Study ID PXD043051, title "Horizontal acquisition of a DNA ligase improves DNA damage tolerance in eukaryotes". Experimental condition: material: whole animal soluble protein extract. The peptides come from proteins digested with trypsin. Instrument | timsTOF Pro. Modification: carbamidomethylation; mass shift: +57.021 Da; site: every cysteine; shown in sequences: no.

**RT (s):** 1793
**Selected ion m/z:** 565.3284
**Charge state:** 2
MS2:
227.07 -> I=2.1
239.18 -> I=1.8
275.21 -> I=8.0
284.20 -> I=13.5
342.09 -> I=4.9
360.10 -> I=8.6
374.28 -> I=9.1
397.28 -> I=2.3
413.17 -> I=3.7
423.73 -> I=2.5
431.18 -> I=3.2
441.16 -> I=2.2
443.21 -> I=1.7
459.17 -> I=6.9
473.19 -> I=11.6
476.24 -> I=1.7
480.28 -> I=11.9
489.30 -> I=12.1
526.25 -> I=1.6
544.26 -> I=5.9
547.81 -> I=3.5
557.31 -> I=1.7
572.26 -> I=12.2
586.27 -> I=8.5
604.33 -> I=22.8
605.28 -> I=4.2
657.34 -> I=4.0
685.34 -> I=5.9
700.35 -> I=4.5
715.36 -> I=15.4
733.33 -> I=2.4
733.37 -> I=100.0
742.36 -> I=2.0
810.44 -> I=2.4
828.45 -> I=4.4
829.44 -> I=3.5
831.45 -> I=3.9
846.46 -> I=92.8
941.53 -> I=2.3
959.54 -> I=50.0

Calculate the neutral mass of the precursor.
Applying (m/z − 1.00728) × 2 yields 1128.642 Da.

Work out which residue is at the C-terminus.
That is lysine (K).

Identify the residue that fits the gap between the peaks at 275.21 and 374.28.
They sit 99.07 apart, and that matches valine (V) (residue mass 99.07).

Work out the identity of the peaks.
275.21 is y2; 284.20 is b3; 342.09 is int. EDD-H2O; 360.10 is int. EDD; 374.28 is y3; 397.28 is b4; 423.73 is y7^2; 459.17 is int. EDDV; 473.19 is int. IEDD; 480.28 is y8^2; 489.30 is y4; 604.33 is y5; 715.36 is y6-H2O; 733.37 is y6; 828.45 is y7-H2O; 829.44 is y7-NH3; 846.46 is y7; 941.53 is y8-H2O; 959.54 is y8

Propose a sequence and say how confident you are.
GILIEDDVKK (0.99)

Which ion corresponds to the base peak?
m/z 733.37 is assigned as y6, that is, the last 6 residues (EDDVKK), charge 1+.

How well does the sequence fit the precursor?
By calculation the m/z is 565.3268, which means an error of +2.8 ppm.

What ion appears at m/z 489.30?
The ion at m/z 489.30 is y4, corresponding to the last 4 residues (DVKK), charge 1+.